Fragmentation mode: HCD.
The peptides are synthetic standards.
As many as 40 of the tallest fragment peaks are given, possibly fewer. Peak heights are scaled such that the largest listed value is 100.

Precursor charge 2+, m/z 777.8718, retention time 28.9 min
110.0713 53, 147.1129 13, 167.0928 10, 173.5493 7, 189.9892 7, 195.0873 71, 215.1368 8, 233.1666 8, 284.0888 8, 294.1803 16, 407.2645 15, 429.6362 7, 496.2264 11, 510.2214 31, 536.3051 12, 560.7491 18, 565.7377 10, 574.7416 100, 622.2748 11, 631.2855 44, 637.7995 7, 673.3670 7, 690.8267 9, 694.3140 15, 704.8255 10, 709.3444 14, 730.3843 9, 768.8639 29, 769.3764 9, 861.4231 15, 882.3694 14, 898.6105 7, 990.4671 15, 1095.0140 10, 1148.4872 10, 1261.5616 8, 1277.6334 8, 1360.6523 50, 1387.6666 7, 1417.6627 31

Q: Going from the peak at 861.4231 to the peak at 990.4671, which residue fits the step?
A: A gap of 129.0440 fits glutamate (E), residue mass 129.0426.

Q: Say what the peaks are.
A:
y1+ +K 147.1129
y2+ +F 294.1803
y3+ +L 407.2645
y4+ +E 536.3051
y5+ +H 673.3670
y6+ +G 730.3843
y7+ +M 861.4231
y8+ +E 990.4671
y12+ 1360.6523
y13+ +G 1417.6627
y13++ 709.3444
b2+ +HG 195.0873
b7+ 694.3140
b9+ +MG 882.3694
b10++ +H 510.2214
b11+ +E 1148.4872
b11++ 574.7416
b12+ +L 1261.5616
b12++ 631.2855
b13++ +F 704.8255
b11-H2O++ 565.7377
b12-H2O++ 622.2748
a2+ 167.0928
parent-H2O++ 768.8639
immonium H 110.0713

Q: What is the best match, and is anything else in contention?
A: HGPSSVEMGHELFK
Assignment confidence: 99%